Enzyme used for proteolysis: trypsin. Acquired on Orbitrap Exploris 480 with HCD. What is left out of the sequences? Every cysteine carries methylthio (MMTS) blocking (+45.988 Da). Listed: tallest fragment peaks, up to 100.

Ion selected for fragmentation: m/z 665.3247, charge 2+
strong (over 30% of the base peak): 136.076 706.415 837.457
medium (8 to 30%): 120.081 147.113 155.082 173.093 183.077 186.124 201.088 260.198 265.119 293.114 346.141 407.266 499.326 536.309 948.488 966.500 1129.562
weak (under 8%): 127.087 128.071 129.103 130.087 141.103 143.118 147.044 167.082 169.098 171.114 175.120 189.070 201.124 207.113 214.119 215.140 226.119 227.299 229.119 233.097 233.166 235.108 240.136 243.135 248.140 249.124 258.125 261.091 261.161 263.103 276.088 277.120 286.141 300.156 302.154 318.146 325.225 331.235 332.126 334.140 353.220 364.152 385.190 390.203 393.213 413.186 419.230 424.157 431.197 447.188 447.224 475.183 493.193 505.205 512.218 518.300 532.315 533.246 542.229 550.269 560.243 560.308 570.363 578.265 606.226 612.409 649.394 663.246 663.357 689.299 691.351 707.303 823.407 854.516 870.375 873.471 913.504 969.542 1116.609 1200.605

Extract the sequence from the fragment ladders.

Precursor neutral mass is 1328.635 Da (m/z 665.3247, charge state 2+).

From a start of water plus a proton (19.018), the y ions read from the C-terminal end:
y1 147.113: +128.095 = K
y2 260.198: +113.085 = L/I
y3 407.266: +147.068 = F
y4 536.309: +129.043 = E
y5 649.394: +113.085 = L/I
y6 706.415: +57.021 = G
y7 837.457: +131.042 = M
y8 966.500: +129.043 = E
y9 1129.562: +163.062 = Y
y10 1200.605: +71.043 = A
Difference between MH+ and the last y ion: 129.04 = E

Stepping through the b ions from the N-terminus, beginning from a proton (1.007):
b2 201.088: +200.081 = possibly A + E
b3 364.152: +163.064 = Y
b4 493.193: +129.041 = E

Matched peptide: EAYEMGLEFIK. Calculated mass: 1328.632 Da. The mass differences alone cannot distinguish L from I.

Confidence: confident
Ion assignments:
ion	m/z
y1	147.113
y2	260.198
y3	407.266
y4	536.309
y5	649.394
y6	706.415
y7	837.457
y7++	419.230
y8	966.500
y9	1129.562
y10	1200.605
b2	201.088
b3	364.152
b4	493.193
y1-H2O	129.103
y1-NH3	130.087
y4-H2O	518.300
y8-H2O	948.488
b2-H2O	183.077
b3-H2O	346.141
b4-H2O	475.183
b5-H2O	606.226
b6-H2O	663.246
a2	173.093
internal-GL-CO	143.118
internal-GL	171.114
internal-MG	189.070
internal-AY-CO	207.113
internal-LE-CO	215.140
internal-EM-CO	233.097
internal-FI-CO	233.166
internal-AY	235.108
internal-LE	243.135
internal-EF-CO	249.124
internal-EM	261.091
internal-FI	261.161
internal-YE-CO	265.119
internal-EF	277.120
internal-YE	293.114
internal-GLE	300.156
internal-MGL	302.154
internal-LEF	390.203
internal-YEM	424.157
internal-EMGL	431.197
internal-GLEF	447.224
immonium F	120.081
immonium Y	136.076